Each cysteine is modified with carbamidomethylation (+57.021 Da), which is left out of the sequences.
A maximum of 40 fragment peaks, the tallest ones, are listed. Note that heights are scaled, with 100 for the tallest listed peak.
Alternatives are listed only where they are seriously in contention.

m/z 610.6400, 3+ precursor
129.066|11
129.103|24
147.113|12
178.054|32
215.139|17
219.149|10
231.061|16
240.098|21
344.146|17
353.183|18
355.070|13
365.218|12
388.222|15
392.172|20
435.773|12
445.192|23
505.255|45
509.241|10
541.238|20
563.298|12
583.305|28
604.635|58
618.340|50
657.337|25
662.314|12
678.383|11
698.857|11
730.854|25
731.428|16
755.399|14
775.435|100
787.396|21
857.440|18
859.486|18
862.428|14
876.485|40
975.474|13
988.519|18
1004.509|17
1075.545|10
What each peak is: 392.172 [y3 +CGR] | 505.255 [y4 +I] | 618.340 [y5 +L] | 731.428 [y6 +I] | 859.486 [y7 +Q] | 988.519 [y8 +E] | 563.298 [y9²⁺ +H] | 657.337 [y11²⁺ +ST] | 730.854 [y12²⁺ +M[Oxidation]] | 787.396 [y13²⁺ +L] | 698.857 [y12-CH4SO²⁺] | 755.399 [y13-CH4SO²⁺] | 240.098 [b2-NH3] | 353.183 [b3-NH3] | 541.238 [b9-H2O²⁺] | 604.635 [precursor-H2O³⁺]
ID: QQLM[Oxidation]STHEQILICGR, near certain
Elemental formula: C75H128N24O25S2; Precursor mass error: +3.2 ppm; Bonds covered: 10 of 14; Protein's organism: Saccharomyces cerevisiae; Measured neutral mass: 1828.898 Da
Likely co-fragmented peptide: RLTEEEVFAK, 2+, precursor 611.33. Ions: 147.113 [y1] | 365.218 [y3] | 857.440 [b7] | 1004.509 [b8] | 1075.545 [b9]

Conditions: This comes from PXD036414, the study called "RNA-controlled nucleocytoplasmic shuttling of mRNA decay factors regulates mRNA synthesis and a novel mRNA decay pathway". Species sampled: Saccharomyces cerevisiae. FLAG-tagged Xrn1 interactome affinity purified from yeast, separated by SDS-PAGE, in-gel trypsin digestion, LC-MS/MS on Q Exactive. Recorded for this sample: treatment: anti-FLAG pull-down (bait Xrn1-FLAG); extract: SDS-PAGE in-gel tryptic digest. For digestion, trypsin was used. Mass spectrometer Q Exactive, fragmentation HCD.